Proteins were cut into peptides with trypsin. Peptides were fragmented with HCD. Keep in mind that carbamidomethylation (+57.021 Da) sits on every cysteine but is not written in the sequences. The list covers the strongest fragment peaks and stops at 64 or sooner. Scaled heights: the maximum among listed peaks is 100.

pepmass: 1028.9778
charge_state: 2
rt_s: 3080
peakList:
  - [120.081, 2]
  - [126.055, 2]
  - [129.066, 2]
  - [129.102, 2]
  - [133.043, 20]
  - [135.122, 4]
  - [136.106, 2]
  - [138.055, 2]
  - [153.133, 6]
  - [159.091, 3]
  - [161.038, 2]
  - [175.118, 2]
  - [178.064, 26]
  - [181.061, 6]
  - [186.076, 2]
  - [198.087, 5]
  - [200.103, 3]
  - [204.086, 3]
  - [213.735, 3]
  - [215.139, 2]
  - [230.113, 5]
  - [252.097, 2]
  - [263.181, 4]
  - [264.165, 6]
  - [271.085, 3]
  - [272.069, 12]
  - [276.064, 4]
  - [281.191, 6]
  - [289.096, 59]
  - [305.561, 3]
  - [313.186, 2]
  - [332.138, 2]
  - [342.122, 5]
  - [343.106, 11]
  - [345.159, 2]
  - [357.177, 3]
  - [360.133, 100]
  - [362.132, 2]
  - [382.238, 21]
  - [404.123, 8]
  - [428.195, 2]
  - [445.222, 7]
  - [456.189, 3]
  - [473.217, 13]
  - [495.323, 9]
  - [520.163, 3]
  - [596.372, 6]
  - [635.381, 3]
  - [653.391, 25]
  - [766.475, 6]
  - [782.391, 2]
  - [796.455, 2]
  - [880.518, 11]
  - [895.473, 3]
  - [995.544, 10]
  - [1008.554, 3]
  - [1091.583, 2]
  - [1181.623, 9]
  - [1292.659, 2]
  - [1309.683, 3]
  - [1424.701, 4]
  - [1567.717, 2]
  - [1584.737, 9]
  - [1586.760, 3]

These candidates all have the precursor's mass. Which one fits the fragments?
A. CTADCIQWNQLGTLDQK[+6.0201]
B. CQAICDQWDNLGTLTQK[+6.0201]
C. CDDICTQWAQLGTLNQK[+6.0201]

Final answer: B, CQAICDQWDNLGTLTQK[+6.0201].

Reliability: high, 99%
Fragment matches:
133.043 → a1+
135.122 → y1-H2O+
136.106 → y1-NH3+
153.133 → y1+
159.091 → imm W
200.103 → int. QA
215.139 → int. TL
230.113 → int. TQ
263.181 → y2-H2O+
264.165 → y2-NH3+
271.085 → b2-H2O+
272.069 → b2-NH3+
276.064 → int. CD
281.191 → y2+
289.096 → b2+
313.186 → int. QAI
332.138 → a3+
342.122 → b3-H2O+
343.106 → b3-NH3+
345.159 → int. AIC
360.133 → b3+
382.238 → y3+
404.123 → int. CDQ
445.222 → a4+
456.189 → b4-NH3+
473.217 → b4+
495.323 → y4+
596.372 → y5+
635.381 → y6-H2O+
653.391 → y6+
766.475 → y7+
880.518 → y8+
995.544 → y9+
1181.623 → y10+
1292.659 → y11-NH3+
1309.683 → y11+
1424.701 → y12+
1567.717 → y13-NH3+
1584.737 → y13+